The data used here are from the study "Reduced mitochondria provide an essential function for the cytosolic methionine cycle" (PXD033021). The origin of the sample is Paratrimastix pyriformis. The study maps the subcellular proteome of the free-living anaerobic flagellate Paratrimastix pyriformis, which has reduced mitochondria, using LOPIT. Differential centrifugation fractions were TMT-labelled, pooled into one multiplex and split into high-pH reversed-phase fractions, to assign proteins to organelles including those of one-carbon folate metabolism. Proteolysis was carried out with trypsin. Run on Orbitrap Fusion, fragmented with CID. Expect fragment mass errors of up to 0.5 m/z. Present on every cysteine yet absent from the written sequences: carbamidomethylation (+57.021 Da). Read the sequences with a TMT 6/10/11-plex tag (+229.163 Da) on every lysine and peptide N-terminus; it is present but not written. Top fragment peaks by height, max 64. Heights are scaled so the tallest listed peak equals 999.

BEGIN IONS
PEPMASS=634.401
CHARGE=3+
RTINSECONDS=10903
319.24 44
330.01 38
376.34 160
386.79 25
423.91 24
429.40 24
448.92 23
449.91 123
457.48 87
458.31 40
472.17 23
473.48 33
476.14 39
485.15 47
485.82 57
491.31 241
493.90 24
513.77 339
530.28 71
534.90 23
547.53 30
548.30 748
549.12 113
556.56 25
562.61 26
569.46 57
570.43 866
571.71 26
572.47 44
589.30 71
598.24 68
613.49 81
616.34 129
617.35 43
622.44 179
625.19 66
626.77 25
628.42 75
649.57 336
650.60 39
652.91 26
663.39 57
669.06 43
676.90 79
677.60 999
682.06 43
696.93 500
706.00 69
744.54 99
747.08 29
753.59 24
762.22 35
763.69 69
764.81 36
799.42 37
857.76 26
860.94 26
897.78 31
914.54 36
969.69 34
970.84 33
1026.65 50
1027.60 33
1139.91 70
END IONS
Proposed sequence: FVLPLVAGLLTGDK (confidence 99%)
Modifications: only the fixed ones; Theoretical neutral mass: 1900.1803 Da; Cleavages seen: 10 of 13; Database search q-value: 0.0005; Protein match: 2-methoxy-6-polyprenyl-1,4-benzoquinol methylase, mitochondrial (PAPYR_10010, A0ABQ8U9K7); Residues: 244-257; Species: Paratrimastix pyriformis; Measured neutral mass: 1900.181 Da
Fragment annotation:
y1	376.34
b6(2+)	449.91
y2	491.31
b8(2+)	513.77
y3	548.30
y3 isotope	549.12
b9(2+)	570.43
b3	589.30
y4	649.57
y4 isotope	650.60
b11(2+)	677.60
b12-H2O(2+)	696.93
y5-H2O	744.54
b5	799.42
b7	969.69
b8	1026.65
b8 isotope	1027.60
b9	1139.91